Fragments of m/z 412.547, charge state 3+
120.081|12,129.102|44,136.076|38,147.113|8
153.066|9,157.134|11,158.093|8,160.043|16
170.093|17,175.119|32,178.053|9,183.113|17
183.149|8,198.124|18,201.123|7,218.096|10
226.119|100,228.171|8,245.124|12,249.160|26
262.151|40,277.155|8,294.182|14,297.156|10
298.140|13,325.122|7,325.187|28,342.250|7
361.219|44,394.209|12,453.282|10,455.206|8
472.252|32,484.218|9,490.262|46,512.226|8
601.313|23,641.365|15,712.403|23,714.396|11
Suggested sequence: NMIYITCHLK (55%) / something unlisted (45%)
Labelled peaks: y1 at 147.113; y5 at 601.313; y6 at 714.396; y1-H2O at 129.102; a2 at 218.096; Y immonium at 136.076

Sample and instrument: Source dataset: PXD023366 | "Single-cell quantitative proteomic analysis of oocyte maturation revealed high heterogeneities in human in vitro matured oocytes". Sample species: Homo sapiens. Experimental condition: material: oocyte (single cell); time: germinal vesicle stage; treatment: none (immature). Proteins were digested with trypsin. How were the spectra acquired? On Q Exactive HF, using HCD.